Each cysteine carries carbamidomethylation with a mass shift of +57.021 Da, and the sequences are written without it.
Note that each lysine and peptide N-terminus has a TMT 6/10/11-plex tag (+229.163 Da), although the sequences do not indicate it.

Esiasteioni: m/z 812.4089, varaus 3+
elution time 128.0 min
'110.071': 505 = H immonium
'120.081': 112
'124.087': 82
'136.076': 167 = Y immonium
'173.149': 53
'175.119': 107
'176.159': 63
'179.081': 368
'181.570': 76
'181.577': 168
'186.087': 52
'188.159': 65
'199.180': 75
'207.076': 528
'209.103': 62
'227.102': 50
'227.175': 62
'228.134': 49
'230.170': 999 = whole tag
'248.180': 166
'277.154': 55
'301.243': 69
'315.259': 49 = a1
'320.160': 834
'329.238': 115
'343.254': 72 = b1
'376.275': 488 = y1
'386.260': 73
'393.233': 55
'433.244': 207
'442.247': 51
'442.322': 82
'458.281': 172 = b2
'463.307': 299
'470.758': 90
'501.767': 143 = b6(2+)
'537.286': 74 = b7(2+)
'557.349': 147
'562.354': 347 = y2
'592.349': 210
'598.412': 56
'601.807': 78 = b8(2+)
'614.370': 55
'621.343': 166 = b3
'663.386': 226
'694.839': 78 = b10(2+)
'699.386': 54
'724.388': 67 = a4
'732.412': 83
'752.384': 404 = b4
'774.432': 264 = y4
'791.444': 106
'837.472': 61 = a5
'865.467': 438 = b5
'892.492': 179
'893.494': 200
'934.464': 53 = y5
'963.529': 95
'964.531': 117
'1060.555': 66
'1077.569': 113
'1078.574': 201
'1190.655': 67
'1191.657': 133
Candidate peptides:
#1 IDYMLHAEEGLCPDWK - very high, 99%
Chemical formula: C104[13C]8H169N23[15N]2O31S2
Calculated mass: 2434.2067 Da
Precursor error: -0.7 ppm
Matched intensity: 43%
Protein: Sphingomyelin phosphodiesterase 3 (Smpd3, Q9JJY3)
Species: Mus musculus
Observed mass: 2434.205 Da
Stretches of unproven order: E9-G10, P13-D14

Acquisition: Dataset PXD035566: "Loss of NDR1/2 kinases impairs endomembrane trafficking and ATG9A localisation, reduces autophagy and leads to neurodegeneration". Species sampled: Mus musculus. The sample: strain: C57BL/6J background; material: hippocampus; time: postnatal day 20; extract: total proteome (phospho-enrichment flow-through), high-pH reversed-phase fraction; tmt mix: 5 control and 5 Ndr1/2 double knockout hippocampi; fraction: high-pH fraction 4. Digestion enzyme: trypsin. Recorded with HCD fragmentation (instrument: Orbitrap Eclipse).